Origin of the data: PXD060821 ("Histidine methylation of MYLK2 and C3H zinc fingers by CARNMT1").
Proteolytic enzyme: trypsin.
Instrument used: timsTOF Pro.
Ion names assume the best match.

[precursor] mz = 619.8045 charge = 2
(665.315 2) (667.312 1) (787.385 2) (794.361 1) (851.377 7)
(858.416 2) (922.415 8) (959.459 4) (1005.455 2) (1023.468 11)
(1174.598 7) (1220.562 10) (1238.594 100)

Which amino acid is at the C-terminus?
Lysine, i.e. K.

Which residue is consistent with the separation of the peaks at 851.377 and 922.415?
A gap of 71.038 fits alanine (A), residue mass 71.037.

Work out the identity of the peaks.
* 665.315 = y5
* 794.361 = y6
* 851.377 = y7
* 922.415 = y8
* 1023.468 = y9
* 787.385 = y7-CH4SO
* 858.416 = y8-CH4SO
* 959.459 = y9-CH4SO
* 1005.455 = y9-H2O
* 1238.594 = parent

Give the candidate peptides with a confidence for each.
SKTAGEEEM[Oxidation]IK
Chance of being right: 0.99

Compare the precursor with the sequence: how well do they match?
+6.8 ppm, based on a calculated m/z of 619.8003.

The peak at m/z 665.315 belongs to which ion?
The peak at m/z 665.315 is assigned to y5, which represents the last 5 residues (EEMIK), charge 1+.